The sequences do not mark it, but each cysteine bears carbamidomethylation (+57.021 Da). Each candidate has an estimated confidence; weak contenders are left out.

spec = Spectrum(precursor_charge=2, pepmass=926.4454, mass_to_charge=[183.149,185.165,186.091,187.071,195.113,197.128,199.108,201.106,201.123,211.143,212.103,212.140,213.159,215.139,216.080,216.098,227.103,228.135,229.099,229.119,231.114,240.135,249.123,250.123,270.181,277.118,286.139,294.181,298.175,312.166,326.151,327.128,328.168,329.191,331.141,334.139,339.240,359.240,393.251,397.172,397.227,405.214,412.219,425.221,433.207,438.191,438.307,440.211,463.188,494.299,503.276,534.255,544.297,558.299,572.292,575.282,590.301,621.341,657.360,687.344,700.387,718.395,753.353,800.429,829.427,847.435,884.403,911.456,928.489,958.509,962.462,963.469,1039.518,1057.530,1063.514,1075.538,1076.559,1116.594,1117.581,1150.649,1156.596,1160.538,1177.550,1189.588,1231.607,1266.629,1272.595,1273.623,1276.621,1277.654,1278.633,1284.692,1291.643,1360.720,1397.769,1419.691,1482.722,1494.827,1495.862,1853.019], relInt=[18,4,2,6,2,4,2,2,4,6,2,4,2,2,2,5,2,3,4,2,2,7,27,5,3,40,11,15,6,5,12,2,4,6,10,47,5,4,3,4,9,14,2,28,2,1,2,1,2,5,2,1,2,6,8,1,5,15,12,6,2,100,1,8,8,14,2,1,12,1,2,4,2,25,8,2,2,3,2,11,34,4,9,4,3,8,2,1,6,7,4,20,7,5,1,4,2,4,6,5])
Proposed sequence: FEGVELNTDEPPMVFK
Posterior probability: 0.99
Runners-up: -
Elemental formula: C84H126N18O27S
Bond coverage: 11 of 15
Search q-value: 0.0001
Source protein: Ubiquitin carboxyl-terminal hydrolase 14 (USP14, P54578)
Measured neutral mass: 1850.876 Da
Peaks accounted for: 249.123 a2; 277.118 b2; 286.139 int EGV; 294.181 y2; 326.151 int PPM; 328.168 int PMV; 334.139 b3; 393.251 y3; 405.214 a4; 425.221 int PPMV; 433.207 b4; 572.292 int PPMVF; 621.341 y5; 718.395 y6; 829.427 y7-H2O; 847.435 y7; 962.462 y8; 1063.514 y9; 1160.538 y10-NH3; 1177.550 y10; 1273.623 y11-NH3; 1419.691 y12

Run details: Sample source (organism): Homo sapiens. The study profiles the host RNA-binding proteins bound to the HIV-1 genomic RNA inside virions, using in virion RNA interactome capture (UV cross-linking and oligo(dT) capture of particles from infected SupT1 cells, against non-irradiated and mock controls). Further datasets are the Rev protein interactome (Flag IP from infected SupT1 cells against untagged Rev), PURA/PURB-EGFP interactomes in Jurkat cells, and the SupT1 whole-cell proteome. Sample conditions: strain: SupT1; material: whole-cell lysate; dataset: whole-cell proteome. Proteins were proteolysed with trypsin. These spectra were measured on Q Exactive. Peaks come from MaxQuant's processed lists, in which most multiply charged fragments are given as 1+.